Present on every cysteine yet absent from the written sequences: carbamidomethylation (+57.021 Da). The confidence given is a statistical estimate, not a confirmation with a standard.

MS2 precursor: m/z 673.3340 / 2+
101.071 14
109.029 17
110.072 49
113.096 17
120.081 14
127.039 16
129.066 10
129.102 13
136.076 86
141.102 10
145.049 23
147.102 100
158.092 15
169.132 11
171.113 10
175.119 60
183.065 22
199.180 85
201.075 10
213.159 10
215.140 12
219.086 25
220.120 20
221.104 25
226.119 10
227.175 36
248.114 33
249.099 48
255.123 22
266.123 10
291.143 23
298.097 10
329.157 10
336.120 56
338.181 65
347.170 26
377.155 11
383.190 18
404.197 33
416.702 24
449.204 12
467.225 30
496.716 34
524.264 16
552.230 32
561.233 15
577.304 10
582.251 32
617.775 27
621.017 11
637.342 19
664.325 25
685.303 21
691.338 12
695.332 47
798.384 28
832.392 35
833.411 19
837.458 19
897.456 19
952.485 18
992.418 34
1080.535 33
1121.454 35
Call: QHQDTVLWYR
ID confidence: 90%
Not ruled out: nothing close
Modifications: none | Mass error: -3.0 ppm | Intensity explained: 31% | Taxon: Chlamydomonas reinhardtii | Neutral mass: 1344.653 Da | Order not shown by the fragments: Q1-H2, T5-V6
Peak labels: 136.076 Imm-Y; 338.181 y(2); 175.119 y(1); 110.072 Imm-H; 249.099 b(2)-NH3; 1080.535 y(8); 248.114 b(2)-H2O; 664.325 p-H2O 2+; 837.458 y(6); 637.342 y(4); 952.485 y(7); 524.264 y(3); 158.092 y(1)-NH3; 101.071 a(1); 377.155 b(3)-NH3; 266.123 b(2)
Probable co-eluting peptide: LLECHLDEYR [z=2] - 227.175 b(2); 467.225 y(3); 582.251 y(4); 695.332 y(5); 832.392 y(6); 992.418 y(7)

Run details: Sample source (organism): Chlamydomonas reinhardtii. Sample details: strain: 21gr (CC-1690, mt+); genotype: wild type; material: cilia. The digest was prepared with trypsin. Instrument and fragmentation method: Q Exactive HF, HCD.